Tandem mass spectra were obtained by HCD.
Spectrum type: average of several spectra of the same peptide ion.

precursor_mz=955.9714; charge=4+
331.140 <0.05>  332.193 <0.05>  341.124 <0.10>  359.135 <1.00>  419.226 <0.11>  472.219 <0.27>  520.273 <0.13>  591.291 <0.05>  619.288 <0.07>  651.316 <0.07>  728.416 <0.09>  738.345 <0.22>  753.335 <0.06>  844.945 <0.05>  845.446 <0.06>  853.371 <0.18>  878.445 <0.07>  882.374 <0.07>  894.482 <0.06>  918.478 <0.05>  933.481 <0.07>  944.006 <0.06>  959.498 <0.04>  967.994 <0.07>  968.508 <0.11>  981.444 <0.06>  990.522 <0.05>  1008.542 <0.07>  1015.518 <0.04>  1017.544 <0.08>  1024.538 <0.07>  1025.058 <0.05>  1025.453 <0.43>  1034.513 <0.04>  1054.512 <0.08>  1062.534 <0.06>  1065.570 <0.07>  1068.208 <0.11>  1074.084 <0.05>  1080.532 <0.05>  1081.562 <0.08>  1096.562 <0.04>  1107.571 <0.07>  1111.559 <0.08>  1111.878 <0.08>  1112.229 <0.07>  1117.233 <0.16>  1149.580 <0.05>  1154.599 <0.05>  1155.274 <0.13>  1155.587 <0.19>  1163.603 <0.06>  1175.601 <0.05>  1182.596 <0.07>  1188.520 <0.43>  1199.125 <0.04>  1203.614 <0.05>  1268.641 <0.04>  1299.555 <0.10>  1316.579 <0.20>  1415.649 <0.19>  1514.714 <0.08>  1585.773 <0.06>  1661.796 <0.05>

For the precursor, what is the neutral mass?
The calculation (m/z − 1.00728) × 4 returns 3819.856 Da.

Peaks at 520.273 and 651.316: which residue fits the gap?
Gap of 131.043 observed, consistent with residue mass 131.040 for methionine (M).

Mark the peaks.
331.140: a3
332.193: y3
341.124: b3-H2O
359.135: b3
419.226: y4
472.219: b4
520.273: y5
591.291: a5
619.288: b5
651.316: y6
738.345: y7
853.371: y8
878.445: b23+++
1025.453: y10
1034.513: y28+++
1054.512: y19++
1068.208: y29+++
1117.233: y30+++
1188.520: y11
1203.614: b21++
1299.555: y12-NH3
1316.579: y12
1415.649: y13
1514.714: y14
1585.773: b14
1661.796: y15

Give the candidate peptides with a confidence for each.
DGWLFTAEHTQSVLKGFNKFVVQYATDSMTSQGK (very strong, 99%)

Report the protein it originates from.
Maltoporin (lamB, P02943), residues 236 to 269.

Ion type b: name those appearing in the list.
b3, b4, b5, b14, b21 and b23.